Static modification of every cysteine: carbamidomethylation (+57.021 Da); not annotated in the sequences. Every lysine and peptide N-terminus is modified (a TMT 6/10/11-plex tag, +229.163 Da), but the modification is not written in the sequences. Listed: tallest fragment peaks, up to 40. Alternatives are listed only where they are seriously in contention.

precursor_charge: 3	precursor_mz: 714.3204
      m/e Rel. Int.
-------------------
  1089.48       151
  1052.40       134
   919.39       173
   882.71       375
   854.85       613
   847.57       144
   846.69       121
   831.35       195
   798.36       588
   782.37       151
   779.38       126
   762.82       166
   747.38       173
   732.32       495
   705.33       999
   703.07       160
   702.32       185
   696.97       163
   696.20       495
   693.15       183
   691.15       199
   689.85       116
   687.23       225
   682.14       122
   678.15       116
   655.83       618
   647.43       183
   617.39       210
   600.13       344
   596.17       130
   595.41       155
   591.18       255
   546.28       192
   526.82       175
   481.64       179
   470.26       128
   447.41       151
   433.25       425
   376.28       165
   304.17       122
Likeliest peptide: CNM(ox)QCLEEVDALEER, 0.99
Modifications: oxidation on M3; Monoisotopic mass: 2139.9438 Da; Cleavages seen: 9 of 14; Protein: Thiopurine S-methyltransferase (Tpmt, Q9Z0T0); Protein positions: 207-221; Species: Rattus norvegicus; Precursor neutral mass: 2139.939 Da; Stretches of unproven order: C1-Q4, C5-L6, E14-R15
Fragment assignments:
y2: 304.17
y3: 433.25
y4: 546.28
b7^2+: 591.18
y5: 617.39
b8^2+: 655.83
y11^2+: 682.14
b9-H2O^2+: 696.20
b9^2+: 705.33
y6: 732.32
b10^2+: 762.82
b4: 779.38
b11^2+: 798.36
y7: 831.35
b12^2+: 854.85
b13^2+: 919.39
b6: 1052.40
y9: 1089.48

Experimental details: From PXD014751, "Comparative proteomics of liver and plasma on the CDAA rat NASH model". The sample comes from Rattus norvegicus. Sample details: strain: Han Wistar (RjHan:WI); time: 12 weeks on diet; diet: CDAA and CSAA animals mixed in one TMT plex. The protease used was trypsin. For these measurements the instrument was Orbitrap Fusion Lumos and fragmentation was done by CID. MS2 resolution: low (0.5 m/z tolerance).